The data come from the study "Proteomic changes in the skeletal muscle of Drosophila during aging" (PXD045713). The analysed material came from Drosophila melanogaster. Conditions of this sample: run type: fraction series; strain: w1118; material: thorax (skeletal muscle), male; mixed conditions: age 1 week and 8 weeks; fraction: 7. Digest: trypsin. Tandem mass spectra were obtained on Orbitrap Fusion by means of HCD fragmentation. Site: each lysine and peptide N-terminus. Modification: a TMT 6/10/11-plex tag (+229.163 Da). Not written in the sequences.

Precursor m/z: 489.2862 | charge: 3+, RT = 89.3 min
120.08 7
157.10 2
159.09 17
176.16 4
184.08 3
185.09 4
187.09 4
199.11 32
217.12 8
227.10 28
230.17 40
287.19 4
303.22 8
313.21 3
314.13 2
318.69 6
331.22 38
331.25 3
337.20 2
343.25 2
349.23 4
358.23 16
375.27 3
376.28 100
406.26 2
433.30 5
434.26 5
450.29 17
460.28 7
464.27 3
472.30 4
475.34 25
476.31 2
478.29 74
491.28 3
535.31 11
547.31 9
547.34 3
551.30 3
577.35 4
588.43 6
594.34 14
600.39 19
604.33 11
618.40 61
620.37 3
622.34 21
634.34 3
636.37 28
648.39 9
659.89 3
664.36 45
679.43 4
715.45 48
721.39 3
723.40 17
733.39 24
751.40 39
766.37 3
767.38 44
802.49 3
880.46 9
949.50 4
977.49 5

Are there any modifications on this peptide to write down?
The answer is no.

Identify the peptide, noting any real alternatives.
TFWSPELK (very strong, 99%)

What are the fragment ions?
376.28 = y1; 618.40 = y3; 715.45 = y4; 358.23 = y4++; 802.49 = y5; 331.22 = b1; 478.29 = b2; 664.36 = b3; 751.40 = b4; 977.49 = b6; 600.39 = y3-H2O; 349.23 = y4-H2O++; 460.28 = b2-H2O; 733.39 = b4-H2O; 303.22 = a1; 450.29 = a2; 636.37 = a3; 723.40 = a4; 949.50 = a6; 157.10 = int. SP-CO; 185.09 = int. SP; 199.11 = int. PE-CO; 227.10 = int. PE; 314.13 = int. SPE; 120.08 = imm F; 159.09 = imm W; 230.17 = cleaved tag

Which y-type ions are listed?
y1, y3, y4 and y5.

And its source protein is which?
Bruchpilot, isoform N (brp, A0ACD4DAP6), residues 194 to 201; number of other genes with the same peptide: 3.

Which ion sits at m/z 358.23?
Ion: y4++. m/z: 358.23. Corresponds to the last 4 residues (PELK), charge 2+.